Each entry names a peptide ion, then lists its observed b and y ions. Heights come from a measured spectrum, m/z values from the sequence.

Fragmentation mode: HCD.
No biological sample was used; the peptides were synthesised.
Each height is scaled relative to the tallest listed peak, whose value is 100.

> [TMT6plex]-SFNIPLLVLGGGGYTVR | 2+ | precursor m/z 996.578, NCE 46
175.119 31 y1
274.187 7 y2
317.202 54 b1
375.235 2 y3
464.271 45 b2
538.298 2 y4
578.314 100 b3
595.320 2 y5
652.341 2 y6
691.398 28 b4
709.363 3 y7
766.384 7 y8
788.450 3 b5
879.468 6 y9
901.534 10 b6
978.537 4 y10
1014.619 3 b7
1091.621 3 y11
1204.705 2 y12
1301.758 11 y13

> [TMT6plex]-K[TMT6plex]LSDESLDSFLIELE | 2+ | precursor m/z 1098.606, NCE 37
148.060 4 y1
261.145 5 y2
587.428 6 b1
616.355 11 y5
673.882 85 b8²⁺
700.512 3 b2
717.398 100 b9²⁺
787.544 1 b3
790.932 53 b10²⁺
847.474 27 b11²⁺
902.571 8 b4
904.016 3 b12²⁺
968.538 2 b13²⁺
1031.614 3 b5
1118.646 4 b6
1231.730 2 b7
1346.757 6 b8
1433.789 4 b9
1580.857 2 b10
1693.941 1 b11

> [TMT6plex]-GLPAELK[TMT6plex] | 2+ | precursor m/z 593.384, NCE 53
287.192 100 b1
376.276 13 y1
400.276 23 b2
489.360 6 y2
497.328 3 b3
568.366 4 b4
618.402 2 y3
689.440 2 y4
697.408 2 b5
786.492 2 y5

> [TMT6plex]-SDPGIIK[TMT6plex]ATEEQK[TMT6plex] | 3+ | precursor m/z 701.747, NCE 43
317.202 20 b1
376.276 20 y1
432.229 100 b2
504.334 10 y2
529.282 1 b3
585.368 3 b7²⁺
586.303 12 b4
620.887 1 b8²⁺
633.377 7 y3
646.385 2 y7²⁺
699.387 11 b5
762.419 4 y4
812.472 4 b6
836.506 4 y11²⁺
863.467 4 y5
864.483 3 b12²⁺
934.504 7 y6

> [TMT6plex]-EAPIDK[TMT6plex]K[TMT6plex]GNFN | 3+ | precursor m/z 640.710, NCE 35
359.213 22 b1
430.250 19 b2
527.303 1 b3
556.839 3 b6²⁺
583.358 37 y6²⁺
640.387 100 b4
745.940 12 y9²⁺
755.414 26 b5
781.459 10 y10²⁺
808.451 3 y5
821.001 1 b9²⁺

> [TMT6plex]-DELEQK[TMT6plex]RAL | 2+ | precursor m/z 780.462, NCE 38
345.197 59 b1
358.753 1 y4²⁺
359.240 9 y3
422.782 17 y5²⁺
474.240 43 b2
487.303 6 y6²⁺
543.845 21 y7²⁺
587.324 18 b3
601.345 9 b6²⁺
608.367 100 y8²⁺
679.396 37 b7²⁺
714.914 14 b8²⁺
716.366 28 b4
716.498 5 y4
844.425 5 b5
844.557 21 y5
973.599 10 y6
1086.683 14 y7
1201.683 3 b6
1215.726 19 y8

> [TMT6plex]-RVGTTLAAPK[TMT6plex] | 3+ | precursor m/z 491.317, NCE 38
193.639 2 b1²⁺
237.168 47 y2²⁺
271.684 1 b3²⁺
272.686 3 y3²⁺
322.208 2 b4²⁺
372.732 19 b5²⁺
376.276 33 y1
386.271 3 b1
415.271 31 y6²⁺
429.274 32 b6²⁺
464.793 56 b7²⁺
465.795 4 y7²⁺
473.328 100 y2
500.311 25 b8²⁺
544.366 17 y3
548.837 1 b9²⁺
615.403 16 y4
744.457 4 b5
829.534 5 y6
857.541 4 b6
928.578 6 b7
999.615 6 b8